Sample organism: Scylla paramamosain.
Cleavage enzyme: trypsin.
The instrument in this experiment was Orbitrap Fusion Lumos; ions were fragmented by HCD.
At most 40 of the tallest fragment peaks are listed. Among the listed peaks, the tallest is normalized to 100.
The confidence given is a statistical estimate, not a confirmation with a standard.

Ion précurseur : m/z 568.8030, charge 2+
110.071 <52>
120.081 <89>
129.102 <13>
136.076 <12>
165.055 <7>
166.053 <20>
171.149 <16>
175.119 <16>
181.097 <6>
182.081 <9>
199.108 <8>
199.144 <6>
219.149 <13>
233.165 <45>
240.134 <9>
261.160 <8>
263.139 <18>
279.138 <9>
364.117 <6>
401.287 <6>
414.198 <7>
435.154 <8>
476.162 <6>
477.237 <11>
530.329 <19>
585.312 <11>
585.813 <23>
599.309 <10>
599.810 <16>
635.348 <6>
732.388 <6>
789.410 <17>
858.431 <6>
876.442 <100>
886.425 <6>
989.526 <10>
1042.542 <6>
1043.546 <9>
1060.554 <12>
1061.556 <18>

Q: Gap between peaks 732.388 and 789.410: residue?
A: Gap 57.022: glycine (G), residue mass 57.021.

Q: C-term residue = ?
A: Arginine [R].

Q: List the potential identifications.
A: {"FLSGSDEILR": "confident, 99%"}

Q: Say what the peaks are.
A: 120.081 -> imm(F), 175.119 -> y1, 233.165 -> a2, 261.160 -> b2, 401.287 -> y3, 530.329 -> y4, 732.388 -> y6, 789.410 -> y7, 858.431 -> y8-18, 876.442 -> y8, 989.526 -> y9